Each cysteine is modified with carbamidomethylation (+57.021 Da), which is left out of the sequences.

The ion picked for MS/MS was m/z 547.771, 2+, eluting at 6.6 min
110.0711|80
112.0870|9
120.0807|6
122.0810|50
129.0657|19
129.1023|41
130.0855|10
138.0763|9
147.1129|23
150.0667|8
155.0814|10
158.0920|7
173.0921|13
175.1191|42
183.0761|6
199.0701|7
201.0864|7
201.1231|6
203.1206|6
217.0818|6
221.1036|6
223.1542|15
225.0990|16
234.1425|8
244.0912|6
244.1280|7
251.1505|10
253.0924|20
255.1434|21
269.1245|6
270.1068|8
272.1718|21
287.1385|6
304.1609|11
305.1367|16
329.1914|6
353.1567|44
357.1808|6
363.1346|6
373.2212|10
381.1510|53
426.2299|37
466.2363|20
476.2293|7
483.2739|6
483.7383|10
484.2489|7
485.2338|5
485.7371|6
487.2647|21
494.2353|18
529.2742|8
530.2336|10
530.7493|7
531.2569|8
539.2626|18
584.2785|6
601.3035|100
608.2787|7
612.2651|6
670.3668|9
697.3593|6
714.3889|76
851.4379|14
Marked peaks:
mz,ion
175.1191,y1 +R
272.1718,y2 +P
373.2212,y3 +T
487.2647,y4 +N
601.3035,y5 +N
714.3889,y6 +I
851.4379,y7 +H
426.2299,y7^2+
483.7383,y8^2+ +D
129.0657,b2 +GA
244.0912,b3 +D
381.1510,b4 +H
494.2353,b5 +I
608.2787,b6 +N
158.0920,y1-NH3
255.1434,y2-NH3
584.2785,y5-NH3
697.3593,y6-NH3
476.2293,b5-H2O
353.1567,a4
539.2626,precursor-NH3^2+
223.1542,internal-HI-CO
225.0990,internal-DH-CO
251.1505,internal-HI
253.0924,internal-DH
110.0711,imm. H
112.0870,imm. R-NH3
Leading candidate: GADHINNTPR - 0.99
Calculated monoisotopic mass: 1093.5265 Da; Matched intensity: 64%; Stretches of unproven order: G1-A2

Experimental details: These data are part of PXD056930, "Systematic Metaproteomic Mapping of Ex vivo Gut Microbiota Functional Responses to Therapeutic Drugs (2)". The sample: organism: human gut metagenome; material: feces (ex vivo cultured gut microbiota). Cleavage enzyme: trypsin. For these measurements the instrument was Orbitrap Exploris 480 and fragmentation was done by HCD.